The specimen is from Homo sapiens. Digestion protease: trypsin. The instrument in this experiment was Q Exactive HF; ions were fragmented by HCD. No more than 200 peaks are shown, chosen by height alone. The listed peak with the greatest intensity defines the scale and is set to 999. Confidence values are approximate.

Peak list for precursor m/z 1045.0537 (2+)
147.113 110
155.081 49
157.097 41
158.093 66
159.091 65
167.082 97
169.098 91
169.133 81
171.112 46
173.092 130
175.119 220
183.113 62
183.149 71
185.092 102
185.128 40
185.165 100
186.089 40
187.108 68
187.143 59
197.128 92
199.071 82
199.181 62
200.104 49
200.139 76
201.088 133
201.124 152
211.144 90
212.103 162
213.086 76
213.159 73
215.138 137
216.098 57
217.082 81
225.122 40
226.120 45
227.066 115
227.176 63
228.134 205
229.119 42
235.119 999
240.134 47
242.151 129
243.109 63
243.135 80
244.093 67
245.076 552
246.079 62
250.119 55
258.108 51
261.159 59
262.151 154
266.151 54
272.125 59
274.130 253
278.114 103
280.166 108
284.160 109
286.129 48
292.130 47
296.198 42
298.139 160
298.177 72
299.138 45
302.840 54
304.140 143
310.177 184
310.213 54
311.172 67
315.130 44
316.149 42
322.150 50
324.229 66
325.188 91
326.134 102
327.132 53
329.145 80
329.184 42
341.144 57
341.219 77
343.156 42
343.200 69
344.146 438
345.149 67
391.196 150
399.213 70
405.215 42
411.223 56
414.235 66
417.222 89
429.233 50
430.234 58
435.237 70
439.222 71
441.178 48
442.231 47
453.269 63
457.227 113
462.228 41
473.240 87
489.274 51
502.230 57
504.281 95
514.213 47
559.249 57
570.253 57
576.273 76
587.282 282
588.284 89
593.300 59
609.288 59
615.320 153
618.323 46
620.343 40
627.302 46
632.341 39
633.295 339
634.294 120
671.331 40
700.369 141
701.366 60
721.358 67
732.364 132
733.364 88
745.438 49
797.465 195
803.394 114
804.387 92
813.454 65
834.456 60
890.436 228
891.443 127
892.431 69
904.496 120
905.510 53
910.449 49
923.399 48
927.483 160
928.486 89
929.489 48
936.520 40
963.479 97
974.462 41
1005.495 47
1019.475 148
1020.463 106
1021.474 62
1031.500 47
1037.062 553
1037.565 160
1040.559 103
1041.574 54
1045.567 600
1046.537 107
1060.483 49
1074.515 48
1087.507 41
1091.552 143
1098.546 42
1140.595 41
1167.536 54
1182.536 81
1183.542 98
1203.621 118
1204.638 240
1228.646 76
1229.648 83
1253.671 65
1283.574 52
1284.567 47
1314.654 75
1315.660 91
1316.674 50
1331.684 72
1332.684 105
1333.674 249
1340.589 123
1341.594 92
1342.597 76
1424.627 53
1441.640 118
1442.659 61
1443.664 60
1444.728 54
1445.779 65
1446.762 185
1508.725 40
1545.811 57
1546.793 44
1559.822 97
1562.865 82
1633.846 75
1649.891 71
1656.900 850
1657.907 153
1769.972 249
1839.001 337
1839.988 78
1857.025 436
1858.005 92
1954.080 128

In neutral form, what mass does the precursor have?
From (m/z − 1.00728) × 2 we get 2088.093 Da.

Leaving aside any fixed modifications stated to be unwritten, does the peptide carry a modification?
No modifications to list.

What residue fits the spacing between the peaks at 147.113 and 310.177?
That is a gap of 163.064, so it matches tyrosine (Y) (residue mass 163.063).

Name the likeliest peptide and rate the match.
EDVISTLQYLNLINYYK [fairly confident]

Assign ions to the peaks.
y1: 147.113
a2: 217.082
b2-H2O: 227.066
b2: 245.076
b2+i: 246.079
y2: 310.177
a3: 316.149
b3-H2O: 326.134
b3: 344.146
b3+i: 345.149
a4: 429.233
b4-H2O: 439.222
b4: 457.227
y3: 473.240
y4-NH3: 570.253
y4: 587.282
y4+i: 588.284
b6-H2O: 627.302
y5: 700.369
y5+i: 701.366
y6: 813.454
y7-NH3: 910.449
y7: 927.483
y7+i: 928.486
y7+2i: 929.489
b9-H2O: 1031.500
y8: 1040.559
y9: 1203.621
y10-NH3: 1314.654
y10-NH3+i: 1315.660
y10-NH3+2i: 1316.674
y10: 1331.684
y10+i: 1332.684
y12: 1545.811